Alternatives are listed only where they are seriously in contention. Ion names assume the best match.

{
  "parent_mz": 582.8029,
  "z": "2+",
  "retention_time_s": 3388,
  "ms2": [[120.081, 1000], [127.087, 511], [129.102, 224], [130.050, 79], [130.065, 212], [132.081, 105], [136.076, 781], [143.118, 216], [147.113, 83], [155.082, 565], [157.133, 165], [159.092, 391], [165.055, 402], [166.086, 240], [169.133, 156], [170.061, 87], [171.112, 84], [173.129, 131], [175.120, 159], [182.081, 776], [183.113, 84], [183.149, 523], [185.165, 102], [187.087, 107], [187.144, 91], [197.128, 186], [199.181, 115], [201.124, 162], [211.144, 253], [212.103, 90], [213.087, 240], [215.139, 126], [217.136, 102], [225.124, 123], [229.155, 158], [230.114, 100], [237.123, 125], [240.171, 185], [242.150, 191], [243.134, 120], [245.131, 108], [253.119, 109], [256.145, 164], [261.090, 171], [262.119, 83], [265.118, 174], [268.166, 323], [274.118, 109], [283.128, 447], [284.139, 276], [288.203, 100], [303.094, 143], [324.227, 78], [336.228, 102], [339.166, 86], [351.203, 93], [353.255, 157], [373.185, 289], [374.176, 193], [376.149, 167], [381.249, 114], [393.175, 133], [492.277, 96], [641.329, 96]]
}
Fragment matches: 127.087: a2, 136.076: immonium Y, 155.082: b2, 182.081: y1, 240.171: a3, 265.118: y2-H2O, 268.166: b3, 283.128: y2, 324.227: int PIL, 353.255: a4, 374.176: int LME, 381.249: b4, 393.175: y3-H2O, 641.329: b6
Peptide call: GPILMELQTY 0.99
Formula: C53H85N11O16S; Calculated monoisotopic mass: 1163.5896 Da; Mass error: +1.4 ppm; Protein's organism: Mus musculus; Precursor neutral mass: 1163.591 Da; Termini: one end was not made by the enzyme

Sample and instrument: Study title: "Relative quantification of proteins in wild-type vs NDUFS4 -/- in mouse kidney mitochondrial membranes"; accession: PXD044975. Sample source (organism): Mus musculus. Sample details: material: kidney mitochondrial membranes; genotype: Ndufs4 knockout (-/-); health: Leigh syndrome model; time: age 4-5 weeks. The proteins had been digested by trypsin. MS/MS on Q Exactive HF, fragmentation by HCD.